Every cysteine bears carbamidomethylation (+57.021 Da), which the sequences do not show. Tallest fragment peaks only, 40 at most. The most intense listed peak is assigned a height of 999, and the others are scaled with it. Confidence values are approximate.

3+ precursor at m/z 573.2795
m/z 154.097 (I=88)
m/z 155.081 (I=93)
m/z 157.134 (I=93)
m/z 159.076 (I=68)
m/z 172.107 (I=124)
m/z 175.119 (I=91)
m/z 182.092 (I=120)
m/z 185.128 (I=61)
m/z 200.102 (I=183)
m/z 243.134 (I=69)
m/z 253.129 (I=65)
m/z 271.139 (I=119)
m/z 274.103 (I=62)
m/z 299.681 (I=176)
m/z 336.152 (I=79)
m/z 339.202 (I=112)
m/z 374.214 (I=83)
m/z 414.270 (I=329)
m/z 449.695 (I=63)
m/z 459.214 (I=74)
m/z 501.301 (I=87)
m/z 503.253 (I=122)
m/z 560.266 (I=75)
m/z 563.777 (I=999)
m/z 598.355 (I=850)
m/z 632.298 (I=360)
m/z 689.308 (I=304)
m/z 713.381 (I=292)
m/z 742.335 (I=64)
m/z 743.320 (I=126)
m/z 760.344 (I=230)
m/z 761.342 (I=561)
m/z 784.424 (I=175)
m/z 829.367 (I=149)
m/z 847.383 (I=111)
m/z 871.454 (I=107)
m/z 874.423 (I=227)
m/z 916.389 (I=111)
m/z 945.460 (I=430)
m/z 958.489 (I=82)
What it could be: {"KGGSETEASSADPSPGIK": "99%"}
PTMs: none
Calculated mass: 1716.8166 Da
Explained intensity: 48%
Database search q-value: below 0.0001
Order not shown by the fragments: K1-E5, P15-K18
Marked peaks: y6 598.355; y4 414.270; b7 689.308; y7 713.381; b8 760.344; y6^2+ 299.681; y8 784.424; b9-H2O 829.367; b8-NH3 743.320; b10-H2O 916.389; b9 847.383; y9 871.454; internal-PG 155.081; y5 501.301; y10 958.489; b7-H2O^2+ 336.152; b6 560.266; b5 459.214; internal-AS 159.076; b8-H2O 742.335; internal-GSE 274.103
Likely interfering peptide: QAALEEEQAR (2+, m/z 572.78): y1 175.119; b2 200.102; b3 271.139; y3 374.214; y4 503.253; y5 632.298; y6 761.342; y7 874.423; y8 945.460

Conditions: Sampled organism(s): Cricetulus griseus. Recorded for this sample: strain: CHO-K1 (monoclonal antibody producing); material: cells; medium: SFM-II; treatment: 37 °C (no shift). The protease used was trypsin. The instrument was Orbitrap Eclipse, and the fragmentation method was HCD.